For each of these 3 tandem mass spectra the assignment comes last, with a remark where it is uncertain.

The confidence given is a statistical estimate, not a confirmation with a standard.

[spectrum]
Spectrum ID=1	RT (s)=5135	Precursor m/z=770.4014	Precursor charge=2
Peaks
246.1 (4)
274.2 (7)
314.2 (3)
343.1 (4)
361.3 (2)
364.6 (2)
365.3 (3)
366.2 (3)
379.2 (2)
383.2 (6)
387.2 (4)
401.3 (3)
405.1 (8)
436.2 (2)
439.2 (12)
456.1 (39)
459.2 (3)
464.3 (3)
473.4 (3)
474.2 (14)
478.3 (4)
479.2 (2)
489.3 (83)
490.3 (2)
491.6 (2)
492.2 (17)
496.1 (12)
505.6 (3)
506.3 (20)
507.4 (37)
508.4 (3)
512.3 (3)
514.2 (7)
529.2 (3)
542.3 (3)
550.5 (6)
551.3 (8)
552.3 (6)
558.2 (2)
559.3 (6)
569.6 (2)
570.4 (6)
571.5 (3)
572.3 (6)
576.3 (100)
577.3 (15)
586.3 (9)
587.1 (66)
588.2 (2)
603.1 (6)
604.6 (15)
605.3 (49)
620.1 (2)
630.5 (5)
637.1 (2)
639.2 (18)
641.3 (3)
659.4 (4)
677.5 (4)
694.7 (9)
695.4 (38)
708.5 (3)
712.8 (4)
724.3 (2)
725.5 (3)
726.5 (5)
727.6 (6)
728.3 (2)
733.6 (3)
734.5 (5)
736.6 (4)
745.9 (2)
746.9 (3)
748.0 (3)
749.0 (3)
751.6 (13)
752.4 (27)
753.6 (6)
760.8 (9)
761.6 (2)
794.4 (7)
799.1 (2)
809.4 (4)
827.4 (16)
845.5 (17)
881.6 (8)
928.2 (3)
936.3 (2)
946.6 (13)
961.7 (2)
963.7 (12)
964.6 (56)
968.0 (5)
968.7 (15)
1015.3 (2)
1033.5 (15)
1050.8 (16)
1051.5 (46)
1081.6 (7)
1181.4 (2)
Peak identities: {"y6": 695.4, "y7": 794.4, "y8": 881.6, "y9": 968.7, "y10": 1081.6, "b4": 459.2, "b5": 572.3, "b6": 659.4, "b8": 845.5, "y4-NH3": 478.3, "b6-H2O": 641.3, "b8-H2O": 827.4}
First choice: DFPVISSVLSPC(+57.02)GR(+6.02)
ID confidence: 0.60

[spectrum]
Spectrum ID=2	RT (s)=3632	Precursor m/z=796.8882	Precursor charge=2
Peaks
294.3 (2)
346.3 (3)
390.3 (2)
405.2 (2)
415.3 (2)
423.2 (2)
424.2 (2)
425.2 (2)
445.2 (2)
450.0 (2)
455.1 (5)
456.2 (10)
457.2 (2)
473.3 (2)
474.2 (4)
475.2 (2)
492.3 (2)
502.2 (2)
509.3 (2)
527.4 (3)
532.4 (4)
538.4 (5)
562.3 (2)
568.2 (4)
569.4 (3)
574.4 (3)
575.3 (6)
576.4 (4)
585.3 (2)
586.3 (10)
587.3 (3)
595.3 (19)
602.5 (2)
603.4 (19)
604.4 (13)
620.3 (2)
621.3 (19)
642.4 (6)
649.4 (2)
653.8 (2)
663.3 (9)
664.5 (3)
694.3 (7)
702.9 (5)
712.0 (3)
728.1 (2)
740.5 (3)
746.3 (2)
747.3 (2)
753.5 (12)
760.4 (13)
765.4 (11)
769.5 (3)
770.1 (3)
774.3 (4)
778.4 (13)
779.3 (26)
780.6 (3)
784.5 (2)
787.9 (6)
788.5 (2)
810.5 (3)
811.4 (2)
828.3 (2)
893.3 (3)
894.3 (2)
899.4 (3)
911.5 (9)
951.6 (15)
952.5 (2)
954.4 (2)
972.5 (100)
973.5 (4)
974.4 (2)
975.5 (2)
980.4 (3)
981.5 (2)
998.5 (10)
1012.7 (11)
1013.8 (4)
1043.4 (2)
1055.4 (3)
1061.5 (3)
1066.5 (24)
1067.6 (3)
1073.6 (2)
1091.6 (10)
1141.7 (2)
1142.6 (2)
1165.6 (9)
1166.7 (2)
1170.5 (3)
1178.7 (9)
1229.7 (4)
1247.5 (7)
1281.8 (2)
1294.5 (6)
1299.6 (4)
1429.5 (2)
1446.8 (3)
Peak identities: {"y5": 538.4, "y10": 1091.6, "y11": 1178.7, "b4": 415.3, "b5": 502.2, "b10": 1055.4, "b7-H2O": 694.3, "b8-NH3": 810.5, "b13-H2O": 1294.5, "a5": 474.2, "b8-NH3 isotope": 811.4}
First choice: DGNQSLPDPMSVAQK(+6.02)
ID confidence: 0.40

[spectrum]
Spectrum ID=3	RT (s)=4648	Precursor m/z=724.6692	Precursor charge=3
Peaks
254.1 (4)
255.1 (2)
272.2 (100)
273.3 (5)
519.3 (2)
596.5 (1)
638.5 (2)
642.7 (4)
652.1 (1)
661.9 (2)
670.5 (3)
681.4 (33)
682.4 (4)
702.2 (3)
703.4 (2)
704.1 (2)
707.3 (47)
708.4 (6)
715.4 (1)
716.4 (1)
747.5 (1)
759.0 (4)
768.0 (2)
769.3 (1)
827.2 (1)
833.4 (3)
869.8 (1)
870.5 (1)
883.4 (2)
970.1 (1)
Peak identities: {"y5": 638.5, "y12²⁺": 670.5, "b8": 833.4, "b14²⁺": 702.2, "b3-H2O": 272.2, "b13-H2O²⁺": 642.7, "b15-H2O²⁺": 759.0}
First choice: TGMVSDIEPDGTVTMLDDNR(+6.02)
ID confidence: 0.90
Chemical formula: C81[13C]6H144N24O36S2
Explained intensity: 49%
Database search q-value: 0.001
Organism: Saccharomyces cerevisiae

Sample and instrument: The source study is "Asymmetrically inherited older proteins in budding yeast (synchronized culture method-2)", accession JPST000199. The specimen is from Saccharomyces cerevisiae. Protein digestion was performed with trypsin. The spectra were recorded on LTQ Orbitrap. Fragment masses are of low resolution, good to about 0.5 m/z.